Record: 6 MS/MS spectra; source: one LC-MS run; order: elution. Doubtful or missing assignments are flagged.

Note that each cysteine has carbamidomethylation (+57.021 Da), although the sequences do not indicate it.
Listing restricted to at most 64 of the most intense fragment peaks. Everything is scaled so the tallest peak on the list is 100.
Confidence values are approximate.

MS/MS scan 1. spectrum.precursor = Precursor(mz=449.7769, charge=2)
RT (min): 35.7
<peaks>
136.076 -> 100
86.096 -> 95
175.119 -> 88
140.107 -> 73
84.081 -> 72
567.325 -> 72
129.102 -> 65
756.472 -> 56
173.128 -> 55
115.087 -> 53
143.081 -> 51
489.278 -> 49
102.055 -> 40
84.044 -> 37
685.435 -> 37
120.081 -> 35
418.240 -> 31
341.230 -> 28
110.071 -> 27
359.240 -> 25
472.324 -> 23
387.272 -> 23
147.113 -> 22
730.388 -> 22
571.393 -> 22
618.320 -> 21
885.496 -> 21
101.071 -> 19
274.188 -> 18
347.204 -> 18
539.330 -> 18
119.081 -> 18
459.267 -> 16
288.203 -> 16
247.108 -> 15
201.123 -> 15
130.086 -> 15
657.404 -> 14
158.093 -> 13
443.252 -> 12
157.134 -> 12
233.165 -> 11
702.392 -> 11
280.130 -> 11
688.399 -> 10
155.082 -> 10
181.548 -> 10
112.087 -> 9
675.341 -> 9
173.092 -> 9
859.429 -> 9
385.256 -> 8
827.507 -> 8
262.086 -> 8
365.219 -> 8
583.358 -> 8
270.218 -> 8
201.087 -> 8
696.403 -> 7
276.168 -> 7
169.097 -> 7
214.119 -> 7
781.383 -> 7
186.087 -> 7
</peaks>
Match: AAANK[Propionyl]LVR (high)
Order not fixed by the main ion series: none
Matched peaks:
<peaks>
136.076 -> 100 "?"
86.096 -> 95 "imm. L/I"
175.119 -> 88 "y(1)"
140.107 -> 73 "?"
84.081 -> 72 "?"
567.325 -> 72 "?"
129.102 -> 65 "?"
756.472 -> 56 "y(6)"
173.128 -> 55 "?"
115.087 -> 53 "a(2)"
143.081 -> 51 "b(2)"
489.278 -> 49 "?"
102.055 -> 40 "?"
84.044 -> 37 "?"
685.435 -> 37 "y(5)"
120.081 -> 35 "?"
418.240 -> 31 "?"
341.230 -> 28 "?"
110.071 -> 27 "?"
359.240 -> 25 "?"
472.324 -> 23 "?"
387.272 -> 23 "y(3)"
147.113 -> 22 "?"
730.388 -> 22 "?"
571.393 -> 22 "y(4)"
618.320 -> 21 "?"
885.496 -> 21 "?"
101.071 -> 19 "?"
274.188 -> 18 "y(2)"
347.204 -> 18 "?"
539.330 -> 18 "?"
119.081 -> 18 "?"
459.267 -> 16 "?"
288.203 -> 16 "?"
247.108 -> 15 "?"
201.123 -> 15 "?"
130.086 -> 15 "?"
657.404 -> 14 "?"
158.093 -> 13 "y(1)-NH3"
443.252 -> 12 "?"
157.134 -> 12 "?"
233.165 -> 11 "?"
702.392 -> 11 "?"
280.130 -> 11 "?"
688.399 -> 10 "?"
155.082 -> 10 "?"
181.548 -> 10 "?"
112.087 -> 9 "imm. R-NH3"
675.341 -> 9 "?"
173.092 -> 9 "?"
859.429 -> 9 "?"
385.256 -> 8 "?"
827.507 -> 8 "y(7)"
262.086 -> 8 "?"
365.219 -> 8 "?"
583.358 -> 8 "?"
270.218 -> 8 "?"
201.087 -> 8 "?"
696.403 -> 7 "?"
276.168 -> 7 "?"
169.097 -> 7 "?"
214.119 -> 7 "b(3)"
781.383 -> 7 "?"
186.087 -> 7 "?"
</peaks>

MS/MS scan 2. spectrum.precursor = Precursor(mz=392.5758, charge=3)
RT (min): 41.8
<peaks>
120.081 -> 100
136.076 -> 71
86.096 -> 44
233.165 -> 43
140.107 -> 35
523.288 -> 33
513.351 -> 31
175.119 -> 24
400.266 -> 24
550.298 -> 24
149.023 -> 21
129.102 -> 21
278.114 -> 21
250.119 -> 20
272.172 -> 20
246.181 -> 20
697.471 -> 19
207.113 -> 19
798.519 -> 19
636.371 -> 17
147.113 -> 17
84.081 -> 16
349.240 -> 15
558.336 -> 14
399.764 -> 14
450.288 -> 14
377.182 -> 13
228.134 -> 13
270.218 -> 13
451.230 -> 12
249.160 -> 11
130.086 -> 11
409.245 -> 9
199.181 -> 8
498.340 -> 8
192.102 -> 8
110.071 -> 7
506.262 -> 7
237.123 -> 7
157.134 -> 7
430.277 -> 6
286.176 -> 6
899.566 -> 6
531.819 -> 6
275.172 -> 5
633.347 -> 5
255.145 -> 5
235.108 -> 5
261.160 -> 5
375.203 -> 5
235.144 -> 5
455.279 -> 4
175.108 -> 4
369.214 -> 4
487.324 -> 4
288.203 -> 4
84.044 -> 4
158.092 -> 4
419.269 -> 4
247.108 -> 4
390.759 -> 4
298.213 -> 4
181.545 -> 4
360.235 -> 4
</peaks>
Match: IYTTK[Propionyl]IKPR (high)
Order not fixed by the main ion series: none
Matched peaks:
<peaks>
120.081 -> 100 "?"
136.076 -> 71 "imm. Y"
86.096 -> 44 "imm. L/I"
233.165 -> 43 "?"
140.107 -> 35 "?"
523.288 -> 33 "?"
513.351 -> 31 "y(4)"
175.119 -> 24 "y(1)"
400.266 -> 24 "y(3)"
550.298 -> 24 "?"
149.023 -> 21 "?"
129.102 -> 21 "?"
278.114 -> 21 "?"
250.119 -> 20 "?"
272.172 -> 20 "y(2)"
246.181 -> 20 "?"
697.471 -> 19 "y(5)"
207.113 -> 19 "?"
798.519 -> 19 "y(6)"
636.371 -> 17 "?"
147.113 -> 17 "?"
84.081 -> 16 "imm. K-NH3"
349.240 -> 15 "y(5)++"
558.336 -> 14 "?"
399.764 -> 14 "y(6)++"
450.288 -> 14 "y(7)++"
377.182 -> 13 "?"
228.134 -> 13 "?"
270.218 -> 13 "?"
451.230 -> 12 "?"
249.160 -> 11 "a(2)"
130.086 -> 11 "?"
409.245 -> 9 "?"
199.181 -> 8 "?"
498.340 -> 8 "?"
192.102 -> 8 "?"
110.071 -> 7 "?"
506.262 -> 7 "?"
237.123 -> 7 "?"
157.134 -> 7 "?"
430.277 -> 6 "?"
286.176 -> 6 "?"
899.566 -> 6 "y(7)"
531.819 -> 6 "y(8)++"
275.172 -> 5 "?"
633.347 -> 5 "?"
255.145 -> 5 "y(2)-NH3"
235.108 -> 5 "?"
261.160 -> 5 "?"
375.203 -> 5 "?"
235.144 -> 5 "?"
455.279 -> 4 "?"
175.108 -> 4 "?"
369.214 -> 4 "?"
487.324 -> 4 "?"
288.203 -> 4 "?"
84.044 -> 4 "?"
158.092 -> 4 "y(1)-NH3"
419.269 -> 4 "?"
247.108 -> 4 "?"
390.759 -> 4 "y(6)-H2O++"
298.213 -> 4 "?"
181.545 -> 4 "?"
360.235 -> 4 "?"
</peaks>

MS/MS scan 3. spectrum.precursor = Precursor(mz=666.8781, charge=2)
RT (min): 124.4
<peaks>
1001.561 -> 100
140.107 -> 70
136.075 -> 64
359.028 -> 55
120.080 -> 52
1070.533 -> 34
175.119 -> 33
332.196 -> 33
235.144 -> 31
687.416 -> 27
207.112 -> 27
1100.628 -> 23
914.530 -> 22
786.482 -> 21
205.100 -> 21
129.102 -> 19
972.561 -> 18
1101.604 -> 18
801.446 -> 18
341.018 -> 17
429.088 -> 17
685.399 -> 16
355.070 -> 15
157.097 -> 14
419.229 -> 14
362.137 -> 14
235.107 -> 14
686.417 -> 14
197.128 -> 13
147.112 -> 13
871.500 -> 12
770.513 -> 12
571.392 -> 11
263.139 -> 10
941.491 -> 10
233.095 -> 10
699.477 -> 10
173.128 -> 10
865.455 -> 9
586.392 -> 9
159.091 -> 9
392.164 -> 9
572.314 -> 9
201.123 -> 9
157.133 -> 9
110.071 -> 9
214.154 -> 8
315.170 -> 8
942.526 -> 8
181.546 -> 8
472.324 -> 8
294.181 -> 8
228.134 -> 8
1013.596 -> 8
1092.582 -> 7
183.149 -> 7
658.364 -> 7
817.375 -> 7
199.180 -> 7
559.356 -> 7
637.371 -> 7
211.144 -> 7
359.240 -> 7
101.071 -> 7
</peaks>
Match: FK[Propionyl]SLDDVIK[Propionyl]R (high)
Order not fixed by the main ion series: F1-K2
Matched peaks:
<peaks>
1001.561 -> 100 "y(8)"
140.107 -> 70 "?"
136.075 -> 64 "?"
359.028 -> 55 "?"
120.080 -> 52 "imm. F"
1070.533 -> 34 "?"
175.119 -> 33 "y(1)"
332.196 -> 33 "b(2)"
235.144 -> 31 "?"
687.416 -> 27 "?"
207.112 -> 27 "?"
1100.628 -> 23 "?"
914.530 -> 22 "y(7)"
786.482 -> 21 "?"
205.100 -> 21 "?"
129.102 -> 19 "?"
972.561 -> 18 "?"
1101.604 -> 18 "?"
801.446 -> 18 "y(6)"
341.018 -> 17 "?"
429.088 -> 17 "?"
685.399 -> 16 "?"
355.070 -> 15 "?"
157.097 -> 14 "?"
419.229 -> 14 "b(3)"
362.137 -> 14 "?"
235.107 -> 14 "?"
686.417 -> 14 "y(5)"
197.128 -> 13 "?"
147.112 -> 13 "?"
871.500 -> 12 "?"
770.513 -> 12 "?"
571.392 -> 11 "y(4)"
263.139 -> 10 "?"
941.491 -> 10 "?"
233.095 -> 10 "?"
699.477 -> 10 "?"
173.128 -> 10 "?"
865.455 -> 9 "?"
586.392 -> 9 "?"
159.091 -> 9 "?"
392.164 -> 9 "?"
572.314 -> 9 "?"
201.123 -> 9 "?"
157.133 -> 9 "?"
110.071 -> 9 "?"
214.154 -> 8 "?"
315.170 -> 8 "b(2)-NH3"
942.526 -> 8 "?"
181.546 -> 8 "?"
472.324 -> 8 "y(3)"
294.181 -> 8 "?"
228.134 -> 8 "?"
1013.596 -> 8 "?"
1092.582 -> 7 "?"
183.149 -> 7 "?"
658.364 -> 7 "prec-NH3++"
817.375 -> 7 "?"
199.180 -> 7 "?"
559.356 -> 7 "?"
637.371 -> 7 "?"
211.144 -> 7 "?"
359.240 -> 7 "y(2)"
101.071 -> 7 "?"
</peaks>

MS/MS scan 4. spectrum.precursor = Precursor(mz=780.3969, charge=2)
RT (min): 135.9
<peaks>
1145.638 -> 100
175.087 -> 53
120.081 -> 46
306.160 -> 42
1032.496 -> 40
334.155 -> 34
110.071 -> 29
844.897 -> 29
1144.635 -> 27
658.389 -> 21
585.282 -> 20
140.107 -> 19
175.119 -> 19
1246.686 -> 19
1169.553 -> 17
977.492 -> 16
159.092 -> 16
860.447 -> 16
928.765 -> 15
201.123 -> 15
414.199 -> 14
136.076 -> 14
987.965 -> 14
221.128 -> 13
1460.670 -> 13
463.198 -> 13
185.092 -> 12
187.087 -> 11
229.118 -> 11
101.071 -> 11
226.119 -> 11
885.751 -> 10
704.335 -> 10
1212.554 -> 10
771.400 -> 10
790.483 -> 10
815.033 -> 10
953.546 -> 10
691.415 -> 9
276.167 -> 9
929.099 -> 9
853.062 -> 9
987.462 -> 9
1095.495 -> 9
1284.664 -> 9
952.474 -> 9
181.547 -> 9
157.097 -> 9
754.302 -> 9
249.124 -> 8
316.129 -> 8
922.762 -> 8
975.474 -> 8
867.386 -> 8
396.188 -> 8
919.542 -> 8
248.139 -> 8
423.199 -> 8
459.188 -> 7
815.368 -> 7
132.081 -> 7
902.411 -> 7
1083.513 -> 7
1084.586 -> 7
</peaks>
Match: QFAEMYVAK[Propionyl]FAAK (very low); alternatively QFAEMYVAKFAAK[Propionyl] (very low)
Same sequence; the site is what is uncertain.
Matched peaks under the best match:
<peaks>
1145.638 -> 100 "?"
175.087 -> 53 "?"
120.081 -> 46 "imm. F"
306.160 -> 42 "?"
1032.496 -> 40 "?"
334.155 -> 34 "?"
110.071 -> 29 "?"
844.897 -> 29 "?"
1144.635 -> 27 "?"
658.389 -> 21 "?"
585.282 -> 20 "?"
140.107 -> 19 "?"
175.119 -> 19 "?"
1246.686 -> 19 "?"
1169.553 -> 17 "?"
977.492 -> 16 "?"
159.092 -> 16 "?"
860.447 -> 16 "?"
928.765 -> 15 "?"
201.123 -> 15 "y(2)-NH3"
414.199 -> 14 "?"
136.076 -> 14 "imm. Y"
987.965 -> 14 "?"
221.128 -> 13 "?"
1460.670 -> 13 "?"
463.198 -> 13 "?"
185.092 -> 12 "?"
187.087 -> 11 "?"
229.118 -> 11 "?"
101.071 -> 11 "a(1)"
226.119 -> 11 "?"
885.751 -> 10 "?"
704.335 -> 10 "?"
1212.554 -> 10 "?"
771.400 -> 10 "prec-H2O++"
790.483 -> 10 "y(7)"
815.033 -> 10 "?"
953.546 -> 10 "y(8)"
691.415 -> 9 "y(6)"
276.167 -> 9 "?"
929.099 -> 9 "?"
853.062 -> 9 "?"
987.462 -> 9 "?"
1095.495 -> 9 "?"
1284.664 -> 9 "y(11)"
952.474 -> 9 "?"
181.547 -> 9 "?"
157.097 -> 9 "?"
754.302 -> 9 "?"
249.124 -> 8 "?"
316.129 -> 8 "?"
922.762 -> 8 "?"
975.474 -> 8 "?"
867.386 -> 8 "?"
396.188 -> 8 "?"
919.542 -> 8 "?"
248.139 -> 8 "a(2)"
423.199 -> 8 "?"
459.188 -> 7 "b(4)-NH3"
815.368 -> 7 "?"
132.081 -> 7 "?"
902.411 -> 7 "?"
1083.513 -> 7 "?"
1084.586 -> 7 "y(9)"
</peaks>

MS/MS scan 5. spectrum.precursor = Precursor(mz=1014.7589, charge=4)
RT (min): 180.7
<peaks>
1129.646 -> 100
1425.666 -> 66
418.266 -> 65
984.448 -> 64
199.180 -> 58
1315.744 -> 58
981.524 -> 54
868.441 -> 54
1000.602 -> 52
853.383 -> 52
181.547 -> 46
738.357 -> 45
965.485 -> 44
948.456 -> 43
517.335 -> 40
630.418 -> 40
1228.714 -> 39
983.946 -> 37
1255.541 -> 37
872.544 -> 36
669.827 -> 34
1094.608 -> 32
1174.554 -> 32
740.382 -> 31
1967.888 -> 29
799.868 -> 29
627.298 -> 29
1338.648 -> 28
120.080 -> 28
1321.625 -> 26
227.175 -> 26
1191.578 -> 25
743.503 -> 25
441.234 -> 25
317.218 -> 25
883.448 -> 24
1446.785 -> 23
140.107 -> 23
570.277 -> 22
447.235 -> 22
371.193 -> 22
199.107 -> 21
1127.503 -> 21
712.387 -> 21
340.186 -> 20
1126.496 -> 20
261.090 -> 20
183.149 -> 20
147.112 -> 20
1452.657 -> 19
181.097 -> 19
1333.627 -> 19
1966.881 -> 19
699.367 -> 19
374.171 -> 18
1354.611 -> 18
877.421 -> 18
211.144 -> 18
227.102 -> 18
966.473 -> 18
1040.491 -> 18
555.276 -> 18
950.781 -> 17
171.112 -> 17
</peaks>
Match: IIPTLEEGLQLPSPTATSQLPLESDAVECLN[Deamidated]YQHYK (high)
Order not fixed by the main ion series: P3-Q10, L11-Q19, P21-A26, Y32-Q33, H34-Y35
Matched peaks:
<peaks>
1129.646 -> 100 "?"
1425.666 -> 66 "?"
418.266 -> 65 "?"
984.448 -> 64 "y(16)++ iso1"
199.180 -> 58 "a(2)"
1315.744 -> 58 "?"
981.524 -> 54 "?"
868.441 -> 54 "?"
1000.602 -> 52 "?"
853.383 -> 52 "y(6)"
181.547 -> 46 "?"
738.357 -> 45 "y(5)"
965.485 -> 44 "?"
948.456 -> 43 "?"
517.335 -> 40 "?"
630.418 -> 40 "?"
1228.714 -> 39 "?"
983.946 -> 37 "y(16)++"
1255.541 -> 37 "y(9)"
872.544 -> 36 "?"
669.827 -> 34 "?"
1094.608 -> 32 "b(10)"
1174.554 -> 32 "?"
740.382 -> 31 "?"
1967.888 -> 29 "y(16) iso1"
799.868 -> 29 "?"
627.298 -> 29 "internal-PTLEEG"
1338.648 -> 28 "?"
120.080 -> 28 "?"
1321.625 -> 26 "?"
227.175 -> 26 "b(2)"
1191.578 -> 25 "?"
743.503 -> 25 "?"
441.234 -> 25 "internal-PTLE"
317.218 -> 25 "?"
883.448 -> 24 "?"
1446.785 -> 23 "?"
140.107 -> 23 "?"
570.277 -> 22 "internal-PTLEE"
447.235 -> 22 "y(3)"
371.193 -> 22 "internal-PTAT"
199.107 -> 21 "?"
1127.503 -> 21 "y(8) iso1"
712.387 -> 21 "?"
340.186 -> 20 "internal-PLE"
1126.496 -> 20 "y(8)"
261.090 -> 20 "?"
183.149 -> 20 "?"
147.112 -> 20 "y(1)"
1452.657 -> 19 "?"
181.097 -> 19 "?"
1333.627 -> 19 "?"
1966.881 -> 19 "y(16)"
699.367 -> 19 "?"
374.171 -> 18 "?"
1354.611 -> 18 "y(10)"
877.421 -> 18 "?"
211.144 -> 18 "?"
227.102 -> 18 "?"
966.473 -> 18 "y(7)"
1040.491 -> 18 "y(17)++"
555.276 -> 18 "internal-PSPTAT"
950.781 -> 17 "?"
171.112 -> 17 "?"
</peaks>

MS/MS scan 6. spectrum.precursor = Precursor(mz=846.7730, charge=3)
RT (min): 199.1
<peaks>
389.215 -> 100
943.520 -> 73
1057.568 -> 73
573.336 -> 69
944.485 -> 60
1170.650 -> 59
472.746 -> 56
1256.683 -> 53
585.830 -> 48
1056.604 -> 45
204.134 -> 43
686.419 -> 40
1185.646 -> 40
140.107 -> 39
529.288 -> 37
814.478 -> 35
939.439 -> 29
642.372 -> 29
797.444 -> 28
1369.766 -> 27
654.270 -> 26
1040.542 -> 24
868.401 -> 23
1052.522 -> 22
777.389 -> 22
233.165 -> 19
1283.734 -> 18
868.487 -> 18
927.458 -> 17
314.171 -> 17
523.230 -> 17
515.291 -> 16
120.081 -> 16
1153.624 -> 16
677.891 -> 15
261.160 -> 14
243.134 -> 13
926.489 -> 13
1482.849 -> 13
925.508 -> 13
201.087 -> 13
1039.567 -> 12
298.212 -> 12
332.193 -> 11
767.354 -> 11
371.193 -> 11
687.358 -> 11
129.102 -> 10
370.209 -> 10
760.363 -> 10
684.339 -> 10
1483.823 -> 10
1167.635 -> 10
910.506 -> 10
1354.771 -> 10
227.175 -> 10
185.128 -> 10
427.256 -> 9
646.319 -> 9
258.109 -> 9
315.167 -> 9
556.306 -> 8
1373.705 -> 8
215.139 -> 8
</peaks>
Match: LAK[Propionyl]TQGNVFATDAILATLMSCTR (very low)
Matched peaks:
<peaks>
389.215 -> 100 "?"
943.520 -> 73 "?"
1057.568 -> 73 "?"
573.336 -> 69 "?"
944.485 -> 60 "?"
1170.650 -> 59 "?"
472.746 -> 56 "?"
1256.683 -> 53 "?"
585.830 -> 48 "?"
1056.604 -> 45 "?"
204.134 -> 43 "?"
686.419 -> 40 "?"
1185.646 -> 40 "?"
140.107 -> 39 "?"
529.288 -> 37 "?"
814.478 -> 35 "?"
939.439 -> 29 "y(8)"
642.372 -> 29 "?"
797.444 -> 28 "?"
1369.766 -> 27 "?"
654.270 -> 26 "y(5)"
1040.542 -> 24 "?"
868.401 -> 23 "y(7)"
1052.522 -> 22 "y(9)"
777.389 -> 22 "?"
233.165 -> 19 "?"
1283.734 -> 18 "?"
868.487 -> 18 "b(8)"
927.458 -> 17 "?"
314.171 -> 17 "?"
523.230 -> 17 "y(4)"
515.291 -> 16 "?"
120.081 -> 16 "imm. F"
1153.624 -> 16 "?"
677.891 -> 15 "?"
261.160 -> 14 "?"
243.134 -> 13 "?"
926.489 -> 13 "?"
1482.849 -> 13 "?"
925.508 -> 13 "?"
201.087 -> 13 "?"
1039.567 -> 12 "?"
298.212 -> 12 "?"
332.193 -> 11 "?"
767.354 -> 11 "y(6)"
371.193 -> 11 "?"
687.358 -> 11 "b(13)++"
129.102 -> 10 "?"
370.209 -> 10 "?"
760.363 -> 10 "?"
684.339 -> 10 "?"
1483.823 -> 10 "?"
1167.635 -> 10 "?"
910.506 -> 10 "?"
1354.771 -> 10 "?"
227.175 -> 10 "?"
185.128 -> 10 "b(2)"
427.256 -> 9 "?"
646.319 -> 9 "?"
258.109 -> 9 "?"
315.167 -> 9 "?"
556.306 -> 8 "?"
1373.705 -> 8 "b(13)"
215.139 -> 8 "?"
</peaks>

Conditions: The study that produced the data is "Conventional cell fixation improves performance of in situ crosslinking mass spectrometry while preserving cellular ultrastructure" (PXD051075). The study's record names Escherichia coli and Homo sapiens. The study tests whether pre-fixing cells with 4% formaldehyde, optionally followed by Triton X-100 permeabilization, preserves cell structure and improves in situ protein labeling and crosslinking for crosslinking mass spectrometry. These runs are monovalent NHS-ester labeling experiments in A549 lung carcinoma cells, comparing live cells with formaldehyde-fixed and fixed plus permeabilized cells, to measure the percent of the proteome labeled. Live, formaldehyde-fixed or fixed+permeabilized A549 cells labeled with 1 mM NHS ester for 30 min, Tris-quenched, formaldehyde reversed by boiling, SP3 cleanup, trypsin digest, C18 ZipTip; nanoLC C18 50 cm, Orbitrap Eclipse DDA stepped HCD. Recorded for this sample: strain: A549; material: cells; treatment: 4% formaldehyde fixation; dose: 1 mM labeling reagent; time: 30 min labeling; medium: Ham's F-12K with 10% FBS. Proteins were subjected to digestion with trypsin. Fragmentation by HCD; spectra measured on Orbitrap Eclipse.